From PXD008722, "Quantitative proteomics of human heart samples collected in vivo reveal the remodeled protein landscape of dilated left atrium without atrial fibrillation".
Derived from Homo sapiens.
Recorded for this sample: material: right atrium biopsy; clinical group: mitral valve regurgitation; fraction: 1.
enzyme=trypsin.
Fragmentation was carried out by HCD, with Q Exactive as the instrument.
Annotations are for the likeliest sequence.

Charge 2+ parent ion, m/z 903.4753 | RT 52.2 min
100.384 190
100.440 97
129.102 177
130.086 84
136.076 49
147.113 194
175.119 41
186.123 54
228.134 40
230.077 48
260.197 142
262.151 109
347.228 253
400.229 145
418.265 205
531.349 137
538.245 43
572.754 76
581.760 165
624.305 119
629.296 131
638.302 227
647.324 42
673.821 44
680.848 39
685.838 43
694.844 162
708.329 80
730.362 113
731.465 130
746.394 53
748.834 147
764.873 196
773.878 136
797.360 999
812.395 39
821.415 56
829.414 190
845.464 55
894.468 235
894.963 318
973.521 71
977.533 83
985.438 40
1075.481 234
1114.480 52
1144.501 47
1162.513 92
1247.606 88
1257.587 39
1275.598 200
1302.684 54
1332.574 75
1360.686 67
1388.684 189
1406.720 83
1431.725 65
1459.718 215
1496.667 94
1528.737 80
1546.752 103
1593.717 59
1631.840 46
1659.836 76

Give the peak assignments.
894.963: parent-NH3(2+)
347.228: y3
894.468: parent-H2O(2+)
1075.481: b9
638.302: b11(2+)
1459.718: b13
418.265: y4
1275.598: b11
764.873: b14-H2O(2+)
147.113: y1
829.414: b7
1388.684: b12
129.102: y1-H2O
581.760: b10(2+)
694.844: b12(2+)
400.229: b3
260.197: y2
531.349: y5
773.878: b14(2+)
629.296: b11-H2O(2+)
731.465: y7
730.362: b13(2+)
1546.752: b14
1162.513: b10
1247.606: a11
130.086: y1-NH3
977.533: y9
1406.720: y13
1528.737: b14-H2O
1659.836: b15
572.754: b10-H2O(2+)
1360.686: a12
1431.725: a13
821.415: b15-H2O(2+)
1144.501: b10-H2O
1631.840: y15-H2O
685.838: b12-H2O(2+)
538.245: b9(2+)
647.324: y12(2+)
228.134: int(LN)
812.395: b7-NH3
1257.587: b11-H2O

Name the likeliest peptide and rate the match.
1. RKDLNSDMDSILASLK [very strong]
Apparently also in the isolation window: DNFQDTLQVVTAHYR [z=2] - y1 175.119, b2 230.077, y6 746.394, y7 845.464, y8 973.521, y11 1302.684